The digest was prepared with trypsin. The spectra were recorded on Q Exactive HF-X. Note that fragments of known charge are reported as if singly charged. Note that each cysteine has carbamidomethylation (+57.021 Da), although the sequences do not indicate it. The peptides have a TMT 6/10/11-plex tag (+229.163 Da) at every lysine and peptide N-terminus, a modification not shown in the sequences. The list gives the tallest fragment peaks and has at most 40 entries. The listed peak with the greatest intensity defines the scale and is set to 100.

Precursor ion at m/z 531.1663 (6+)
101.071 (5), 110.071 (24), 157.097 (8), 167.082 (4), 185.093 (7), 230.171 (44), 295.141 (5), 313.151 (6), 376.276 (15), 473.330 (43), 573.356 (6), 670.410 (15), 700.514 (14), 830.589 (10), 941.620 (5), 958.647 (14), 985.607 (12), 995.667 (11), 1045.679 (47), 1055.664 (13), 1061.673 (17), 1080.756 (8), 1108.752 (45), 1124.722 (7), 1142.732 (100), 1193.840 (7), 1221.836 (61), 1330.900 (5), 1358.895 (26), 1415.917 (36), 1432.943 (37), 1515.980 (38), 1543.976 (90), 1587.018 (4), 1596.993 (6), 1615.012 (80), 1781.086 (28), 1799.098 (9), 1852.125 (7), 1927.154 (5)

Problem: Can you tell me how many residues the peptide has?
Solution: Peptide length = 22 residues.

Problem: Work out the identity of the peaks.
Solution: y1 +K 376.276, y2 +P 473.330, y3 +K 830.589, y4 +Q 958.647, y5 +S 1045.679, y6 +P 1142.732, b2 +LK 700.514, b5 +PPT 995.667, b6 +L 1108.752, b7 +I 1221.836, b8 +H 1358.895, b9 +G 1415.917, b10 +Q 1543.976, b11 +A 1615.012, b13 +PS 1799.098, b15 +AG 1927.154, y4-NH3 941.620, y6-H2O 1124.722, b11-H2O 1596.993, b13-H2O 1781.086, b14-H2O 1852.125, a6 1080.756, a7 1193.840, a8 1330.900, a10 1515.980, a11 1587.018, int PS-CO 157.097, int PS-H2O 167.082, int PS 185.093, int PSQ-H2O 295.141, int PSQ 313.151, int SQK 573.356, int PSQK 670.410, imm. Q 101.071, imm. H 110.071, intact tag 230.171

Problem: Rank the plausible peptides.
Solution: LKPPTLIHGQAPSAGLPSQKPK, probability 0.99

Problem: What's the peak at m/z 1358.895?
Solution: m/z 1358.895: b8, the first 8 residues (LKPPTLIH), charge 1+.

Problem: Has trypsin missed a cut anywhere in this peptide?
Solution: Zero missed sites.